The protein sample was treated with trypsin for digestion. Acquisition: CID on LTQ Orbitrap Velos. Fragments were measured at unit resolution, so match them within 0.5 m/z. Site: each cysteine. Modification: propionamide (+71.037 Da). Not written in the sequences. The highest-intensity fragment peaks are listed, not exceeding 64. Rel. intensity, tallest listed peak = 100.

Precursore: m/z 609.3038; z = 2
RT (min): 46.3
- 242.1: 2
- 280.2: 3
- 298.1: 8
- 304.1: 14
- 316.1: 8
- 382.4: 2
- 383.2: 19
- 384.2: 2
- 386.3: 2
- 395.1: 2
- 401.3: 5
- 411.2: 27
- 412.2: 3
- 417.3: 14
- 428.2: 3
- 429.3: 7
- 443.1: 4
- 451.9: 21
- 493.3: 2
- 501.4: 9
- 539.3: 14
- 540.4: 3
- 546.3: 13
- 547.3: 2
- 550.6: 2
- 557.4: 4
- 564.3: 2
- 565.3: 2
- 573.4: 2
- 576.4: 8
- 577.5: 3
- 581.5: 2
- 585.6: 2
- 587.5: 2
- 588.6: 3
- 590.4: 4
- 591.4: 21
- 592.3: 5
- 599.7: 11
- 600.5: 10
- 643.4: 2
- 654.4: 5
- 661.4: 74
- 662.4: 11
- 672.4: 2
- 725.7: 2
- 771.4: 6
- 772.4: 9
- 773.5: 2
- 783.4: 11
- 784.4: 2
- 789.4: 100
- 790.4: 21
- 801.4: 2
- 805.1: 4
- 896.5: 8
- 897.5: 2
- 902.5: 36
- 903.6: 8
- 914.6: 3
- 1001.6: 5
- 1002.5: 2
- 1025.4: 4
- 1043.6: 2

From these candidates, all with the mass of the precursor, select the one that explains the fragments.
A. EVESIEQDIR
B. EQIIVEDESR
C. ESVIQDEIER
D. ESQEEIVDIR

Final answer: C, ESVIQDEIER. The b and y ion matches total 2 for A, 1 for B, 17 for C and 3 for D.

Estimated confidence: 0.99
Peak assignments:
298.1 → b(3)-H2O
304.1 → y(2)
316.1 → b(3)
401.3 → a(4)
411.2 → b(4)-H2O
417.3 → y(3)
429.3 → b(4)
451.9 → y(7)++
501.4 → y(8)++
539.3 → b(5)-H2O
546.3 → y(4)
547.3 → y(4) 13C
557.4 → b(5)
643.4 → y(5)-H2O
654.4 → b(6)-H2O
661.4 → y(5)
662.4 → y(5) 13C
672.4 → b(6)
771.4 → y(6)-H2O
772.4 → y(6)-NH3
783.4 → b(7)-H2O
789.4 → y(6)
790.4 → y(6) 13C
801.4 → b(7)
896.5 → b(8)-H2O
902.5 → y(7)
903.6 → y(7) 13C
914.6 → b(8)
1001.6 → y(8)
1002.5 → y(8) 13C
1043.6 → b(9)